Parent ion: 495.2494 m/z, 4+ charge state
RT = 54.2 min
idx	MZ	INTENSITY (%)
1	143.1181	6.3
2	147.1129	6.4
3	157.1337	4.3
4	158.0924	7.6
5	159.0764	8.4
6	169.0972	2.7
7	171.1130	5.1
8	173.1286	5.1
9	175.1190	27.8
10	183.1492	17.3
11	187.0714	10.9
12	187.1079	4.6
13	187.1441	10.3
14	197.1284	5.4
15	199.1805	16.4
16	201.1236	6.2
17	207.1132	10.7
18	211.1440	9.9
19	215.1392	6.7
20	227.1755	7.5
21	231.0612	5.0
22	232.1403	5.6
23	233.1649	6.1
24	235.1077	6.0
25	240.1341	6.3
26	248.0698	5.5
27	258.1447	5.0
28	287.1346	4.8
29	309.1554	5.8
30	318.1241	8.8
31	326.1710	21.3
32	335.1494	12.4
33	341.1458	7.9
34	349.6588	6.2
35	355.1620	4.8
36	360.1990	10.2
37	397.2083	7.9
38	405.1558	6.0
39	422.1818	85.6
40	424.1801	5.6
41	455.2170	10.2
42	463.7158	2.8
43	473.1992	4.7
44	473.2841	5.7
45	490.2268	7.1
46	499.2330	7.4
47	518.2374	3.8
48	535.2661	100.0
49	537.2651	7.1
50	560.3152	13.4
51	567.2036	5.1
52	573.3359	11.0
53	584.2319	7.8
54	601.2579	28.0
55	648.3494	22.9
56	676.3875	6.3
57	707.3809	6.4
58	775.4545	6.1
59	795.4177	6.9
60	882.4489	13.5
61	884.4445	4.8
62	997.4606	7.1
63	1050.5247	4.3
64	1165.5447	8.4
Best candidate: DDKNQPLDAVSFILSC[+57.0215]R
Confidence: 0.99
Mods: carbamidomethylation on C16
Molecular formula: C84H136N24O29S
Calculated monoisotopic mass: 1976.9626 Da
Mass error: +3.0 ppm
Intensity explained: 78%
Taxon: Aliivibrio salmonicida
Order not shown by the fragments: K3-N4, L7-D8
Peak identities: 535.2661 = y4, 422.1818 = y3, 601.2579 = b5, 175.1190 = y1, 648.3494 = y5, 326.1710 = internal PLD, 183.1492 = internal PL-CO, 199.1805 = internal IL-CO, 882.4489 = y7, 335.1494 = y2, 187.0714 = internal DA, 207.1132 = internal SF-CO, 211.1440 = internal PL, 318.1241 = y2-NH3, 159.0764 = internal DA-CO, 1165.5447 = b11-H2O, 341.1458 = b3-H2O, 397.2083 = internal PLDA, 584.2319 = b5-NH3, 158.0924 = y1-NH3, 227.1755 = internal IL, 499.2330 = b9 2+, 490.2268 = b9-H2O 2+, 997.4606 = b9, 795.4177 = y6, 240.1341 = internal AVS-H2O, 143.1181 = internal AV-CO, 201.1236 = internal LS, 349.6588 = b6 2+, 405.1558 = y3-NH3, 235.1077 = internal SF, 248.0698 = internal SC[+57.0215], 171.1130 = internal AV, 173.1286 = internal LS-CO, 231.0612 = b2, 258.1447 = internal AVS, 473.1992 = b4, 187.1079 = internal VS, 518.2374 = y4-NH3, 463.7158 = b8 2+, 169.0972 = internal VS-H2O

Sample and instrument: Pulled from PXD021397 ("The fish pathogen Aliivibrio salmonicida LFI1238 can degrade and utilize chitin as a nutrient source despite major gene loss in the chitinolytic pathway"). Taxon: Aliivibrio salmonicida LFI1238. The sample: strain: LFI1238; medium: minimal medium with 1% beta-chitin as sole carbon source; time: mid-exponential phase. Protease for the digest: trypsin. Mass spectrometer: Q Exactive. Fragmentation method: HCD.